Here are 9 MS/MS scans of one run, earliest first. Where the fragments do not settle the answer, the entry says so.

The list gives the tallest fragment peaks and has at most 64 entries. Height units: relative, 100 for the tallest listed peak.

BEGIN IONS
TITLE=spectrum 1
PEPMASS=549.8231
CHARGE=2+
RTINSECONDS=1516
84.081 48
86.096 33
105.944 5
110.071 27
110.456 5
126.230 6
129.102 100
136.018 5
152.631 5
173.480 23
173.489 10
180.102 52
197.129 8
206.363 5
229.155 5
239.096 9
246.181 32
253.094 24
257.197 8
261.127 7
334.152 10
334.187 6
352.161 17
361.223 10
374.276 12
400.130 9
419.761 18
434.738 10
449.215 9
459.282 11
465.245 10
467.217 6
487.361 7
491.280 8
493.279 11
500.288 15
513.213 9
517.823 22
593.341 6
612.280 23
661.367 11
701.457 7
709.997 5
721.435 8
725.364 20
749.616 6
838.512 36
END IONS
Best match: IM(ox)HDVIKKV [0.99]
Chemical formula: C49H87N13O13S; Source protein: Syntaxin-binding protein 1 (STXBP1, P61764); Taxon: Homo sapiens
Marked peaks: {"y2+ +KV": 246.181, "y3+ +K": 374.276, "y4+ +I": 487.361, "y6+ +DV": 701.457, "y7+ +H": 838.512, "y7++": 419.761, "y8++ +M(ox)": 493.279, "b2+ +IM(ox)": 261.127, "b4+ +HD": 513.213, "b5+ +V": 612.280, "b6+ +I": 725.364, "b8++ +KK": 491.280, "y2-NH3+": 229.155, "b2-CH4SO+": 197.129, "b3-CH4SO+": 334.187, "b4-CH4SO+": 449.215, "b6-CH4SO+": 661.367, "precursor-CH4SO++": 517.823, "HDV internal": 352.161, "M(ox)HD internal": 400.130, "HDVI internal": 465.245, "K-NH3 immonium": 84.081, "L/I immonium": 86.096, "H immonium": 110.071}

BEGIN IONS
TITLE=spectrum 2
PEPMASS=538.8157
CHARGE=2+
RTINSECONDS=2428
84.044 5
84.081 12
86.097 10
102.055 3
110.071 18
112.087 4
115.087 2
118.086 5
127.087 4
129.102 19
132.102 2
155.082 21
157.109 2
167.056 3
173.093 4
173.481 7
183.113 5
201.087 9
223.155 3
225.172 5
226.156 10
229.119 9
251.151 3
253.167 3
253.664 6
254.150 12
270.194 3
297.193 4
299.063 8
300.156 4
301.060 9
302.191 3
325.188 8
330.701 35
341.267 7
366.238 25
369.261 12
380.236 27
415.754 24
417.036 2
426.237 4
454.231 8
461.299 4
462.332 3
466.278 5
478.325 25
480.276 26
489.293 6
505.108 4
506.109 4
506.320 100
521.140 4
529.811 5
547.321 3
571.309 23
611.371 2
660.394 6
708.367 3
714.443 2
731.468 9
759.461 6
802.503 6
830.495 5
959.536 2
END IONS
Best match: RLVHPGVAEV [0.99]
Chemical formula: C48H81N15O13; Source protein: Polymerase delta-interacting protein 3 (POLDIP3, Q9BY77); Taxon: Homo sapiens
Marked peaks: {"y1+ +V": 118.086, "y6+": 571.309, "y7+ +H": 708.367, "b2+ +RL": 270.194, "b3+ +V": 369.261, "b4+ +H": 506.320, "b5++ +P": 302.191, "b6+ +G": 660.394, "b6++": 330.701, "b7+ +V": 759.461, "b7++": 380.236, "b8+ +A": 830.495, "b8++": 415.754, "b9+ +E": 959.536, "b9++": 480.276, "y2-H2O+": 229.119, "y3-H2O+": 300.156, "b2-NH3+": 253.167, "b4-NH3+": 489.293, "a3+": 341.267, "a4+": 478.325, "a7+": 731.468, "a8+": 802.503, "precursor-H2O++": 529.811, "PG-CO internal": 127.087, "PG internal": 155.082, "AE-CO internal": 173.093, "AE internal": 201.087, "PGV internal": 254.150, "PGVA internal": 325.188, "PGVAE internal": 454.231, "E-H2O immonium": 84.044, "L/I immonium": 86.097, "E immonium": 102.055, "H immonium": 110.071, "R-NH3 immonium": 112.087}

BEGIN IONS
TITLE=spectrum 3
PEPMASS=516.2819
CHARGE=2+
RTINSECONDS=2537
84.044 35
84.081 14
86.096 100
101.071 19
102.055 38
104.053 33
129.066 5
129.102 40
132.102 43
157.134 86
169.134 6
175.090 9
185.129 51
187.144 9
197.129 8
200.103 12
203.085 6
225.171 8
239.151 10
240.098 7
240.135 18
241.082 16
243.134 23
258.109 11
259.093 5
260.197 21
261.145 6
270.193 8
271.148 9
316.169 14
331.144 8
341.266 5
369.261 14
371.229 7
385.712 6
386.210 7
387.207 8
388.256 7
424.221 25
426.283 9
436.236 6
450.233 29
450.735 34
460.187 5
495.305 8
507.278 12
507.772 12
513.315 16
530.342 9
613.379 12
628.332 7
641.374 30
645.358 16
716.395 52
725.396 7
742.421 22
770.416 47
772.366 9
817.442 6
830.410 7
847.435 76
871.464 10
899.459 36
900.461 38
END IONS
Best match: ALMAQEQKL [0.99]
Chemical formula: C44H78N12O14S; Source protein: DNA-directed RNA polymerase I subunit RPA1 (POLR1A, O95602); Taxon: Homo sapiens
Marked peaks: {"y1+ +L": 132.102, "y2+ +K": 260.197, "y3+ +Q": 388.256, "y5+ +QE": 645.358, "y6+ +A": 716.395, "y7+ +M": 847.435, "y7++": 424.221, "b2+ +AL": 185.129, "b3+ +M": 316.169, "b4+ +A": 387.207, "b7+ +QEQ": 772.366, "b8+ +K": 900.461, "b8++": 450.735, "y3-NH3+": 371.229, "y5-NH3+": 628.332, "y7-NH3+": 830.410, "a2+": 157.134, "precursor-H2O++": 507.278, "precursor-NH3++": 507.772, "MA-CO internal": 175.090, "AQ internal": 200.103, "MA internal": 203.085, "QE-H2O internal": 240.098, "QE internal": 258.109, "MAQ internal": 331.144, "MAQE internal": 460.187, "E-H2O immonium": 84.044, "K-NH3 immonium": 84.081, "L/I immonium": 86.096, "Q immonium": 101.071, "E immonium": 102.055, "M immonium": 104.053}
Looks chimeric with: RLVGSQEEL, 2+, precursor 515.78. Ions: y2+ 261.145, b2+ 270.193, b3+ 369.261, b4+ 426.283, b5+ 513.315, b6+ 641.374, b7+ 770.416, b8+ 899.459

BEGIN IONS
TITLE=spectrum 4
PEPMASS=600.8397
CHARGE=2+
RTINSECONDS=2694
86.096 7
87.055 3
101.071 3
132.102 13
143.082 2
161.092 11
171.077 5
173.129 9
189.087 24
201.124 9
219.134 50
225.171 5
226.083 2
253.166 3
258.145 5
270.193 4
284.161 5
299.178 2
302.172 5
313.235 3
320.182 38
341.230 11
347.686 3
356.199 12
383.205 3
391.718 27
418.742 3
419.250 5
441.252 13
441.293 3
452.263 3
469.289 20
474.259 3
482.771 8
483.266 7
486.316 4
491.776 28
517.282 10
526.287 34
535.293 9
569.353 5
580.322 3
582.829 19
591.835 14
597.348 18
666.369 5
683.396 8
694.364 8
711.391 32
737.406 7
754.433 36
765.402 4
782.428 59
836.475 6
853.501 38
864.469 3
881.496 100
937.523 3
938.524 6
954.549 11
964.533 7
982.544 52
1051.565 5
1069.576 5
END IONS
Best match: RLAQQNAVTSL [0.99]
Chemical formula: C50H89N17O17; Source protein: Protein-tyrosine kinase 2-beta (PTK2B, Q14289); Taxon: Homo sapiens
Marked peaks: {"y1+ +L": 132.102, "y2+ +S": 219.134, "y3+ +T": 320.182, "y4+ +V": 419.250, "b2+ +RL": 270.193, "b3+ +A": 341.230, "b4+ +Q": 469.289, "b5+ +Q": 597.348, "b5++": 299.178, "b6+ +N": 711.391, "b6++": 356.199, "b7+ +A": 782.428, "b7++": 391.718, "b8+ +V": 881.496, "b8++": 441.252, "b9+ +T": 982.544, "b9++": 491.776, "b10+ +S": 1069.576, "b10++": 535.293, "y2-H2O+": 201.124, "y3-H2O+": 302.172, "b2-NH3+": 253.166, "b4-NH3+": 452.263, "b5-NH3+": 580.322, "b6-NH3+": 694.364, "b6-NH3++": 347.686, "b7-NH3+": 765.402, "b7-NH3++": 383.205, "b8-NH3+": 864.469, "b9-H2O+": 964.533, "b9-H2O++": 482.771, "b9-NH3++": 483.266, "b10-H2O+": 1051.565, "b10-H2O++": 526.287, "a3+": 313.235, "a4+": 441.293, "a5+": 569.353, "a6+": 683.396, "a7+": 754.433, "a8+": 853.501, "a9+": 954.549, "precursor-H2O++": 591.835, "TS-CO internal": 161.092, "TS-H2O internal": 171.077, "TS internal": 189.087, "L/I immonium": 86.096, "N immonium": 87.055, "Q immonium": 101.071}

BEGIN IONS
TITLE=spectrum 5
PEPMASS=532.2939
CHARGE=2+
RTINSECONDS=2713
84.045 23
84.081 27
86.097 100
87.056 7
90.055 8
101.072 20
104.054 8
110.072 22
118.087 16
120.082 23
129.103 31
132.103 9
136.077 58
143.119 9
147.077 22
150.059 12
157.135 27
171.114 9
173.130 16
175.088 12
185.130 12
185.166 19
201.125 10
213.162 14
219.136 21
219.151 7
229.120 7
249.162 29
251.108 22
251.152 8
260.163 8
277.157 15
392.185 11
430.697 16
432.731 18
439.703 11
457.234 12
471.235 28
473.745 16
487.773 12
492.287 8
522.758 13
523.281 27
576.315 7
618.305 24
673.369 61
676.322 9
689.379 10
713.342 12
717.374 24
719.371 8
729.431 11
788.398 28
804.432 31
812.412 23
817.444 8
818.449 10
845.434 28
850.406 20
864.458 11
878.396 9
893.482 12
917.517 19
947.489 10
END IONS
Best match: KLYSPSQIGA [0.90]
Chemical formula: C48H78N12O15; Source protein: Stress-70 protein, mitochondrial (HSPA9, P38646); Taxon: Homo sapiens
Marked peaks: {"y1+ +A": 90.055, "y2+ +G": 147.077, "y3+ +I": 260.163, "b4+": 492.287, "b7+ +PSQ": 804.432, "b8+ +I": 917.517, "b9++ +G": 487.773, "Q-NH3 immonium": 84.045, "K-NH3 immonium": 84.081, "L/I immonium": 86.097, "Q immonium": 101.072, "Y immonium": 136.077}

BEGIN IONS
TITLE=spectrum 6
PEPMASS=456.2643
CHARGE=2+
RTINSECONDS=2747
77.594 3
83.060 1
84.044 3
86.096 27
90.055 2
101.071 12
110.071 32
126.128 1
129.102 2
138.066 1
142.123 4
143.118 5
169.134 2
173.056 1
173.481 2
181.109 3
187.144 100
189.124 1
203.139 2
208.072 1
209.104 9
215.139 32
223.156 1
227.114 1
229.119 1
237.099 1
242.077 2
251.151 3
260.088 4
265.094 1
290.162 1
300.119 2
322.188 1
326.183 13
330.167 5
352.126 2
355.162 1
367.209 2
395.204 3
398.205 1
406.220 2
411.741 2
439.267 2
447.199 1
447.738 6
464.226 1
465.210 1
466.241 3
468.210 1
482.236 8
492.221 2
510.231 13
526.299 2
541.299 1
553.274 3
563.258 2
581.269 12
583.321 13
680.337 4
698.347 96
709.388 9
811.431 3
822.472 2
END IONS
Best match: KLPDSPALA [0.80]
Marked peaks: {"y1+ +A": 90.055, "y2+ +L": 203.139, "b5+": 541.299, "b7+ +PA": 709.388, "b8+ +L": 822.472, "b8++": 411.741, "L/I immonium": 86.096}
Looks chimeric with: TLDGSLHAV, 2+, precursor 456.74. Ions: y2+ 189.124, b2+ 215.139, y3+ 326.183, b3+ 330.167, y4+ 439.267, y5+ 526.299, y6+ 583.321, y7+ 698.347, y8+ 811.431

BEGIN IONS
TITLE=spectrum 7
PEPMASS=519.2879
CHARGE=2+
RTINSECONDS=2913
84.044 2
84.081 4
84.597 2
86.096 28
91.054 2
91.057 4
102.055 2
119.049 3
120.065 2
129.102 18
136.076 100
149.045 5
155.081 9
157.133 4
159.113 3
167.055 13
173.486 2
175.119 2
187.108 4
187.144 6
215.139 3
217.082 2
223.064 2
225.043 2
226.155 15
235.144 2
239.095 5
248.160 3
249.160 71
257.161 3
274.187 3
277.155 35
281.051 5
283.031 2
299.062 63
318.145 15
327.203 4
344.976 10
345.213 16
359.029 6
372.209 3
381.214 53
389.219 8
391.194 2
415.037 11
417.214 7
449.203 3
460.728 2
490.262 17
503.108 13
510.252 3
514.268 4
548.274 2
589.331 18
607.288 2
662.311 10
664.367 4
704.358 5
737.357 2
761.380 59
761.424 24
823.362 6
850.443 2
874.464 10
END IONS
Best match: YLPGYVPKT [0.98]
Chemical formula: C51H76N10O13; Source protein: Large ribosomal subunit protein bL21m (MRPL21, Q7Z2W9); Taxon: Homo sapiens
Marked peaks: {"y1+ +T": 120.065, "y2+ +K": 248.160, "y3+ +P": 345.213, "y6+ +GYV": 664.367, "y7+ +P": 761.424, "y7++": 381.214, "b2+ +YL": 277.155, "y1-H2O+": 102.055, "y3-H2O+": 327.203, "y5-H2O+": 589.331, "y7-H2O++": 372.209, "a2+": 249.160, "PG internal": 155.081, "PK internal": 226.155, "PGY internal": 318.145, "PGYV internal": 417.214, "PGYVP internal": 514.268, "K-NH3 immonium": 84.081, "L/I immonium": 86.096, "Y immonium": 136.076}
Looks chimeric with: YLGDVSERV, 2+, precursor 519.27. Ions: y2+ 274.187, b4+ 449.203, y4+ 490.262, b5+ 548.274, y6+ 704.358, y7+ 761.380, y8+ 874.464

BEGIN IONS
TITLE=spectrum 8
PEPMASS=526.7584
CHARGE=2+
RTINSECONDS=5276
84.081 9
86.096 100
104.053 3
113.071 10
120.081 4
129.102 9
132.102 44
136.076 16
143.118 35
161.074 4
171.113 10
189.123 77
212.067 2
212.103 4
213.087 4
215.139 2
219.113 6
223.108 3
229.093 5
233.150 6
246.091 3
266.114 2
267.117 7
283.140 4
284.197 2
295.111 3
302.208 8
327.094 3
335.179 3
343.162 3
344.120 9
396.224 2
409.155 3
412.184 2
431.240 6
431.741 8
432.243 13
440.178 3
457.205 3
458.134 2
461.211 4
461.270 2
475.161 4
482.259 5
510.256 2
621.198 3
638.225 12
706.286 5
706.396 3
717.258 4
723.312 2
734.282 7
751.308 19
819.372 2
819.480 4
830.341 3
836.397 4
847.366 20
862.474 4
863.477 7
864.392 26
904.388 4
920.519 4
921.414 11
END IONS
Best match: YMNNDLIGL [0.99]
Chemical formula: C46H73N11O15S
Marked peaks: {"y1+ +L": 132.102, "y2+ +G": 189.123, "y3+ +I": 302.208, "b2+ +YM": 295.111, "b3+ +N": 409.155, "b5+ +ND": 638.225, "b6+ +L": 751.308, "b7+ +I": 864.392, "b8+ +G": 921.414, "y2-H2O+": 171.113, "y3-H2O+": 284.197, "b5-NH3+": 621.198, "b6-NH3+": 734.282, "b7-NH3+": 847.366, "b8-NH3+": 904.388, "a2+": 267.117, "a6+": 723.312, "a7+": 836.397, "NN internal": 229.093, "MN internal": 246.091, "NDL internal": 343.162, "NND internal": 344.120, "NNDL internal": 457.205, "MNND internal": 475.161, "L/I immonium": 86.096, "M immonium": 104.053, "Y immonium": 136.076}

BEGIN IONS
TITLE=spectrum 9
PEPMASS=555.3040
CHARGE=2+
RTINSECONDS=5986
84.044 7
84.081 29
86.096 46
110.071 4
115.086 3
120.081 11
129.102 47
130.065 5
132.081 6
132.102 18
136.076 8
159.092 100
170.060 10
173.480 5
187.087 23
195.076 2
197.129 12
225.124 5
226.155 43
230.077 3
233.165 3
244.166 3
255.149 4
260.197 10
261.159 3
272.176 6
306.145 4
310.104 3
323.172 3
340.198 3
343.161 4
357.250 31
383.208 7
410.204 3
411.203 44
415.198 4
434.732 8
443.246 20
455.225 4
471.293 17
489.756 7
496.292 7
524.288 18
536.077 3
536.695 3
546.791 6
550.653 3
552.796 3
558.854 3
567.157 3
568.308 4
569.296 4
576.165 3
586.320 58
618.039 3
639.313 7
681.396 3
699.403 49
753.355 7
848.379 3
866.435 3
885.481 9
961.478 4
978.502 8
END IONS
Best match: (pyro)-QLWLDNPKI [0.99]
Chemical formula: C53H80N12O14; Source protein: Lysine-specific histone demethylase 1A (KDM1A, O60341); Taxon: Homo sapiens
Marked peaks: {"y1+ +I": 132.102, "y2+ +K": 260.197, "y3+ +P": 357.250, "y4+ +N": 471.293, "y5+ +D": 586.320, "y6+ +L": 699.403, "y7+ +W": 885.481, "y7++": 443.246, "b2+ +(pyro)-QL": 225.124, "b3+ +W": 411.203, "b4+ +L": 524.288, "b5+ +D": 639.313, "b6+ +N": 753.355, "b8+ +PK": 978.502, "b8++": 489.756, "y5-H2O+": 568.308, "y5-NH3+": 569.296, "y6-H2O+": 681.396, "y7-NH3++": 434.732, "b8-NH3+": 961.478, "a1+": 84.044, "a2+": 197.129, "a3+": 383.208, "a4+": 496.292, "precursor-NH3++": 546.791, "PK internal": 226.155, "DN internal": 230.077, "NPK internal": 340.198, "LDN internal": 343.161, "WLD internal": 415.198, "DNPK internal": 455.225, "K-NH3 immonium": 84.081, "L/I immonium": 86.096, "W immonium": 159.092}

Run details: Source species: Homo sapiens. Sample details: run type: fraction series; strain: SK-N-MC expressing HLA-A*02:01; material: cells; health: Ewing sarcoma; treatment: interferon gamma; dose: 100 IU/mL; time: 24 h; extract: HLA class I peptides (bb7.2 immunoprecipitation); fraction: 5. The analysis was done without digesting the sample with a protease. The spectra come from Orbitrap Fusion, and fragmentation was by HCD.